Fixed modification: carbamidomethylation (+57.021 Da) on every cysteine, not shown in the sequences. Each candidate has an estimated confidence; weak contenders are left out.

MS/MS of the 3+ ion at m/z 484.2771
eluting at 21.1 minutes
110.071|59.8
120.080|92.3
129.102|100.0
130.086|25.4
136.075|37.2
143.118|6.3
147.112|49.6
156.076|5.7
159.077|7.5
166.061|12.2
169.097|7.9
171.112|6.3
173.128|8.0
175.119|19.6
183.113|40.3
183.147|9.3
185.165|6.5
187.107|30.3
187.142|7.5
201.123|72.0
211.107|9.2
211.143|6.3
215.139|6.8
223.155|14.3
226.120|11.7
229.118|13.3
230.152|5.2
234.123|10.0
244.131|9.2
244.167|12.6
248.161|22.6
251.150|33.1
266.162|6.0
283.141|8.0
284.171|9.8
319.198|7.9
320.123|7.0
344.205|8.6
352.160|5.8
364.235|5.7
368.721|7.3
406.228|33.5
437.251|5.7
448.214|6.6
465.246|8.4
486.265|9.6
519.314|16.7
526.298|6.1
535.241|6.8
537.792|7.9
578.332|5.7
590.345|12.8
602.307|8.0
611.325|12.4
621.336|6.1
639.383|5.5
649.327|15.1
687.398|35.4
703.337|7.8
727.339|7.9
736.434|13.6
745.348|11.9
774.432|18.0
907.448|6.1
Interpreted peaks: 147.11 y1; 284.17 y2; 526.30 y4; 639.38 y5; 736.43 y6; 368.72 y6^2; 437.25 y7^2; 251.15 b2; 364.24 b3; 578.33 b5; 129.10 y1-H2O; 130.09 y1-NH3; 266.16 y2-H2O; 223.16 a2; 352.16 int VDH; 465.25 int HIVD; 110.07 imm. H
Rank 1: LHIVDHPLIEHK
Confidence: 99%
Modifications: none; Error: +0.2 ppm; Bond coverage: 8 of 11; Measured neutral mass: 1449.809 Da; Order not shown by the fragments: L1-H2, V4-D5, I9-E10
Likely also present: EVFGDKSPAISATK, charge 3, m/z 483.92; its peaks: 229.12 b2; 248.16 y2; 319.20 y3; 406.23 y4; 519.31 y5; 774.43 y8

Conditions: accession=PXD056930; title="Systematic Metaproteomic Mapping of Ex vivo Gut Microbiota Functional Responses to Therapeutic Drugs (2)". Conditions of this sample: organism: human gut metagenome; material: feces (ex vivo cultured gut microbiota). Cleaved with trypsin. Instrument used: Orbitrap Exploris 480. Fragmentation used: HCD.